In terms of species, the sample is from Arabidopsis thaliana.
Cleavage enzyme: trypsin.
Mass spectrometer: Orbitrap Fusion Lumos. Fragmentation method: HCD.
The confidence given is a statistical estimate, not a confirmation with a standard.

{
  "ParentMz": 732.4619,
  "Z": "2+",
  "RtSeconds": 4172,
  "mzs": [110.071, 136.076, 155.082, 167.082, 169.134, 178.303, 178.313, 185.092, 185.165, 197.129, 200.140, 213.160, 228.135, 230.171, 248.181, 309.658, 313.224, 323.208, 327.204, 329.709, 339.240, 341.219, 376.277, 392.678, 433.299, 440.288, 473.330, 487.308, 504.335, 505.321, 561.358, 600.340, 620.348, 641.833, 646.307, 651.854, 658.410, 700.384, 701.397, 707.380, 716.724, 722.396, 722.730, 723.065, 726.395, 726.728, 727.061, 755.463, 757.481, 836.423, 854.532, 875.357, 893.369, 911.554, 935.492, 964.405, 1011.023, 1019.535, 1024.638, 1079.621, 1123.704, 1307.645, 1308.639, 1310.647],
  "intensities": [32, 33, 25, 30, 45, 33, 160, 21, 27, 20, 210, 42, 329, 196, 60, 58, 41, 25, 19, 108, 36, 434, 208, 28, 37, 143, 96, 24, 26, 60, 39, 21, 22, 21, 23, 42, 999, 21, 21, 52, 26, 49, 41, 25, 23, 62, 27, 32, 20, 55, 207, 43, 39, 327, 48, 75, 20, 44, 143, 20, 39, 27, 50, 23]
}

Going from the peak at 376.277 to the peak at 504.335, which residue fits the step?
It works out to 128.058, which fits glutamine (Q) (residue mass 128.059).

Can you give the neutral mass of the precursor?
1462.909 Da, the result of (m/z minus 1.00728) times 2.

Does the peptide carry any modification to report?
Yes. The peptide carries the following: a TMT 6/10/11-plex tag on K12.

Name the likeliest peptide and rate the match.
NILVIGPVPGQK[TMT6plex], very high

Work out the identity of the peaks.
658.41 -> y4 | 341.22 -> b3 | 228.14 -> b2 | 911.55 -> y7 | 200.14 -> a2 | 376.28 -> y1 | 854.53 -> y6 | 230.17 -> intact tag | 440.29 -> b4 | 1024.64 -> y8 | 169.13 -> PV-CO internal | 213.16 -> LV internal | 313.22 -> a3 | 561.36 -> y3 | 1123.70 -> y9 | 185.17 -> LV-CO internal | 504.34 -> y2 | 155.08 -> GP internal | 323.21 -> b3-H2O | 487.31 -> y2-NH3 | 197.13 -> PV internal | 757.48 -> y5

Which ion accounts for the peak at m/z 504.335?
m/z 504.335 corresponds to y2, i.e. the last 2 residues (QK), charge 1+.